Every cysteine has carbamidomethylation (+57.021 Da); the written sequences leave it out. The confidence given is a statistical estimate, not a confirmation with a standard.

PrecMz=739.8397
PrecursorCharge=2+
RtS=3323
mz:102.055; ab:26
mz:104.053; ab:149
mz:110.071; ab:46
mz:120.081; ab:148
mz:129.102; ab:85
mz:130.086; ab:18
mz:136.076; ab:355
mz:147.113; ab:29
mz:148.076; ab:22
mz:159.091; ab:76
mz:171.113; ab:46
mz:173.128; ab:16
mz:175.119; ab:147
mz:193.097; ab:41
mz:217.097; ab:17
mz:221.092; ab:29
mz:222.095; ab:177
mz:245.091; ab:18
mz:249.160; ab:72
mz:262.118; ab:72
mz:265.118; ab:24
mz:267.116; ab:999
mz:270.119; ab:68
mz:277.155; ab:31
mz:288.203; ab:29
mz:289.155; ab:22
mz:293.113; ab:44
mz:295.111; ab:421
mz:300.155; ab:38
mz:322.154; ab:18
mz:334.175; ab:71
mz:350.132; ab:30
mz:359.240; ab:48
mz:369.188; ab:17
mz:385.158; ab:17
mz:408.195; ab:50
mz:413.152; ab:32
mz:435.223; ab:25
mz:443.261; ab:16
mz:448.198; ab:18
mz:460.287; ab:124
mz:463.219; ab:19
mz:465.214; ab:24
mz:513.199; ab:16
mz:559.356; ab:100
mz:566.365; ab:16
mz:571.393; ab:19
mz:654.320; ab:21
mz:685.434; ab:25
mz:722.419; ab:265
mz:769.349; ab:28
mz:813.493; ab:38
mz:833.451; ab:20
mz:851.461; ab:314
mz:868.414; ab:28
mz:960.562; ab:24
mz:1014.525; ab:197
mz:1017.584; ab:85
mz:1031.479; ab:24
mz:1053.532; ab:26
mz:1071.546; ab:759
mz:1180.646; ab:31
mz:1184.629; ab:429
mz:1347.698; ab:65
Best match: FNWYVDGVEVHN
Chance of being right: 0.85
Other candidates: other [0.15]
Modified residues: none; Elemental formula: C69H91N17O20; Precursor mass error: +1.5 ppm; Explained intensity: 15%; Bond coverage: 7 of 11; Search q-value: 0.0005; Observed mass: 1477.665 Da; Specificity: one end was not made by the enzyme; Order taken from the database: F1-N2, G7-E9, H11-N12
Fragment matches: {"E immonium": 102.055, "H immonium": 110.071, "F immonium": 120.081, "Y immonium": 136.076, "W immonium": 159.091, "b_2-17": 245.091, "b_2": 262.118, "y_2": 270.119, "y_3": 369.188, "b_3": 448.198, "y_6": 654.320, "y_7": 769.349, "y_8": 868.414, "y_9": 1031.479}

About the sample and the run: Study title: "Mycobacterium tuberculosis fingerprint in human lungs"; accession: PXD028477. Species in the dataset: Homo sapiens and Mycobacterium tuberculosis H37Rv. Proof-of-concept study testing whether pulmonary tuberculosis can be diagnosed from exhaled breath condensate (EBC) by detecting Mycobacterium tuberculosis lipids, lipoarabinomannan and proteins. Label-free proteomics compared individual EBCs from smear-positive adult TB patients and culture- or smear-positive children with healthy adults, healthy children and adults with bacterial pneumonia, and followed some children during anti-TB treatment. EBC lyophilised; 35 µg protein in 5% SDS, TCEP/chloroacetamide, S-Trap trypsin digestion; nanoLC C18 50 cm, 60 min gradient, Q Exactive HF-X DDA top12 HCD; Mascot search against human and M. tuberculosis H37Rv. Conditions of this sample: material: exhaled breath condensate; extract: total protein, trypsin digest. The protease used was trypsin. Mass spectrometer: Q Exactive HF-X.